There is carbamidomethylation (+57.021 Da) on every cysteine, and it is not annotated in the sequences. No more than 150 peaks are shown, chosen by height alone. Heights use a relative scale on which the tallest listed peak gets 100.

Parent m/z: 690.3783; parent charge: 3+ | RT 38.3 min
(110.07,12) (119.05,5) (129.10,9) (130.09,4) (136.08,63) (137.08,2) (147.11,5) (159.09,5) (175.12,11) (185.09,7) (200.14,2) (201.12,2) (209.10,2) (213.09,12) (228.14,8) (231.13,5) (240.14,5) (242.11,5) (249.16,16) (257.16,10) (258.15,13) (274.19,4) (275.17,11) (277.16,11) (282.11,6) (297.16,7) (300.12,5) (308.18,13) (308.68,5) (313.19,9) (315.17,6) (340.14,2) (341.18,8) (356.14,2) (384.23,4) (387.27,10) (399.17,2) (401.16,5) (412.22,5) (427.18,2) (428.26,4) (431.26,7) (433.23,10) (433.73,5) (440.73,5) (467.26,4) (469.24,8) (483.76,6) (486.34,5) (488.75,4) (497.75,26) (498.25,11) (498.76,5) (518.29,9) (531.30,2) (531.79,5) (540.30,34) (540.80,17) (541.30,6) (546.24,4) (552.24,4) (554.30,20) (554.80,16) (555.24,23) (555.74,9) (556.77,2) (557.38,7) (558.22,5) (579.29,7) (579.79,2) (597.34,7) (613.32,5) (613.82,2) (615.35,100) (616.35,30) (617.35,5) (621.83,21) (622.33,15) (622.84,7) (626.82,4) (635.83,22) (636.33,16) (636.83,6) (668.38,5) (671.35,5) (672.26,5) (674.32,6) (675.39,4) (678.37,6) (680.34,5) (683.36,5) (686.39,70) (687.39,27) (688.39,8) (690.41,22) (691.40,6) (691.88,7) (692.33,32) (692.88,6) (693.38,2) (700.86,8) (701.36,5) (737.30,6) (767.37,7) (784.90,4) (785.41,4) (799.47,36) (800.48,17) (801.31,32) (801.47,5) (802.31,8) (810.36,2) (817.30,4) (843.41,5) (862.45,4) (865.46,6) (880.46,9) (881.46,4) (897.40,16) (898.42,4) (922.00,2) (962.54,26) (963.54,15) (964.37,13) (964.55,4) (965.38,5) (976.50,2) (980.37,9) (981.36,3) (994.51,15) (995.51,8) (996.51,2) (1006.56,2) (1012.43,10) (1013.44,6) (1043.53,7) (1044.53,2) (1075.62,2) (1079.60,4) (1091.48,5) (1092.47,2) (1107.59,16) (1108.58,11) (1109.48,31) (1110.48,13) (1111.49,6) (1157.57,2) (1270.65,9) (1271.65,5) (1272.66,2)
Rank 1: GGISLKHGDEIYIAPSGVQK
Match confidence: almost certain
PTMs: none | Formula: C92H149N25O29 | Backbone bonds with an ion: 14 of 19 | From protein: Methylthioribulose-1-phosphate dehydratase (APIP, Q96GX9) | Location: 46-65 | Precursor neutral mass: 2068.113 Da | Order taken from the database: G2-I3, K6-D9, G17-V18
Fragment matches:
y6: 615.35
y7: 686.39
Y immonium: 136.08
y8: 799.47
y6 M+1: 616.35
y7 M+1: 687.39
y9: 962.54
b10++: 497.75
b12++: 635.83
b11++: 554.30
y8 M+1: 800.48
b11++ M+1: 554.80
b11: 1107.59
b12++ M+1: 636.33
IY-CO internal: 249.16
y9 M+1: 963.54
b10: 994.51
y6++: 308.18
y2-NH3: 258.15
H immonium: 110.07
y2: 275.17
b10++ M+1: 498.25
b11 M+1: 1108.58
IY internal: 277.16
b9++: 433.23
y2-H2O: 257.16
y1-H2O: 129.10
b12: 1270.65
y5: 518.29
y7 M+2: 688.39
b10 M+1: 995.51
PSGV internal: 341.18
b3: 228.14
PSGVQ internal: 469.24
y4: 431.26
y6-H2O: 597.34
PS internal: 185.09
b4-H2O: 297.16
b12++ M+2: 636.83
b4: 315.17
b9: 865.46
b9++ M+1: 433.73
b10++ M+2: 498.76
y6 M+2: 617.35
PSG internal: 242.11
y6++ M+1: 308.68
y1: 147.11
y7-H2O: 668.38
b12 M+1: 1271.65
b12-H2O++: 626.82
y9 M+2: 964.55
b7-H2O: 675.39
b10-H2O++: 488.75
b5: 428.26
y1-NH3: 130.09
IS internal: 201.12
b10 M+2: 996.51
Y immonium M+1: 137.08
y19++: 1006.56
b10-H2O: 976.50
y10: 1075.62
a3: 200.14
b12 M+2: 1272.66

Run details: Taxon: Homo sapiens. Acquired with HCD fragmentation.